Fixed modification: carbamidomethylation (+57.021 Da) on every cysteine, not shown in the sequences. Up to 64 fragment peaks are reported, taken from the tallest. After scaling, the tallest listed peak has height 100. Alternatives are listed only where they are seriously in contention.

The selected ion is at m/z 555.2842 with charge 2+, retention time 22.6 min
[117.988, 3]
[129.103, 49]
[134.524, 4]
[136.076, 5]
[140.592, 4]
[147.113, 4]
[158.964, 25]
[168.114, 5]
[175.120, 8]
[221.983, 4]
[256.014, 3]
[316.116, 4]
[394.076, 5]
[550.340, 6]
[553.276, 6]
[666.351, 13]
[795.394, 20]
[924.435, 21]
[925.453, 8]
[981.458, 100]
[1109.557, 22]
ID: KGEELYNTR
Probability: 99%
Mass error: +2.3 ppm
Matched intensity: 63%
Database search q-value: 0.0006
Measured neutral mass: 1108.554 Da
Order taken from the database: Y6-T8
Explained peaks:
136.076: Imm-Y
168.114: b2-H2O
175.120: y1
553.276: y4
666.351: y5
795.394: y6
924.435: y7
981.458: y8
1109.557: p

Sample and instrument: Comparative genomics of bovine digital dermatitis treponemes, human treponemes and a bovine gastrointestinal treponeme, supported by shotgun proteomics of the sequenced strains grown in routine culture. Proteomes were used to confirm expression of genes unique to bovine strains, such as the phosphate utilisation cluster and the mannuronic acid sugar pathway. Enzyme: trypsin. The instrument was Q Exactive.